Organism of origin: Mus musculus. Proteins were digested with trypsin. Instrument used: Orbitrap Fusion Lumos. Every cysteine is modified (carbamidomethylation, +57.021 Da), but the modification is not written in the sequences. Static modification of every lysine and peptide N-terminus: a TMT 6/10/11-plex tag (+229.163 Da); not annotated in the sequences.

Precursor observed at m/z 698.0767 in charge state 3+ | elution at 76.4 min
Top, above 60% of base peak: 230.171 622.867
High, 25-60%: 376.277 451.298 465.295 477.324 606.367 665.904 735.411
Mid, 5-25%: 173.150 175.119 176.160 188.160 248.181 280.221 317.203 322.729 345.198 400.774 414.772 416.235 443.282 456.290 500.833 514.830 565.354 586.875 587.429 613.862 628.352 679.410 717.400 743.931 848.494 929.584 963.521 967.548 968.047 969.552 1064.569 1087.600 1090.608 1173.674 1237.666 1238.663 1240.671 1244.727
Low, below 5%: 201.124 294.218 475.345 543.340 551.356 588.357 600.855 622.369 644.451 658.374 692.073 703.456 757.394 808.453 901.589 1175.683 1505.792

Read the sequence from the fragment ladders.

The precursor is at m/z 698.0767, its charge is 3+, and its neutral mass is 2091.208 Da.

Reading from the C-terminal end, the y series starts at water plus a proton (19.018):
y1 376.277: +357.259 = K(+229.16)
y2 477.324: +101.047 = T
y3 606.367: +129.043 = E
y4 735.411: +129.044 = E
y5 848.494: +113.083 = L/I
y6 963.521: +115.027 = D
y7 1064.569: +101.048 = T
y 1505.792: +441.223 = a stretch that the mass alone does not identify
Intact peptide (MH+) less the final y ion: 586.42 = K(+229.16) with the terminal +229.16

b ladder from the N-terminus, baseline proton = 1.007:
b1 587.429: +586.422 = K(+229.16) with the terminal +229.16
b2 644.451: +57.022 = G
b 929.584: +285.133 = a gap that could be E + R, or V + W
b 1244.727: +315.143 = a stretch that the mass alone does not identify

b 929.584 plus y 1064.569 differs from the neutral mass plus two protons by 99.07 = V

Sequence with mass gaps: KG[gap 285.133]VTDLEETK. Any L could be I.

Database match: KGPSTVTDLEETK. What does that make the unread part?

- PST: calculated 285.132, observed 285.133
Whole peptide: calculated 2091.203 Da, measured 2091.208.

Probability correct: 99%
What each peak is:
201.124 → TV internal
230.171 → cleaved tag
294.218 → b1^2
322.729 → b2^2
376.277 → y1
414.772 → b4^2
416.235 → y5-NH3^2
456.290 → b5-H2O^2
465.295 → b5^2
477.324 → y2
514.830 → b6^2
565.354 → b7^2
587.429 → b1
588.357 → y3-H2O
606.367 → y3
613.862 → b8-H2O^2
622.867 → b8^2
644.451 → b2
679.410 → b9^2
692.073 → precursor-H2O^3
717.400 → y4-H2O
735.411 → y4
743.931 → b10^2
808.453 → b11^2
848.494 → y5
901.589 → a5
929.584 → b5
963.521 → y6
1064.569 → y7
1244.727 → b8
1505.792 → y12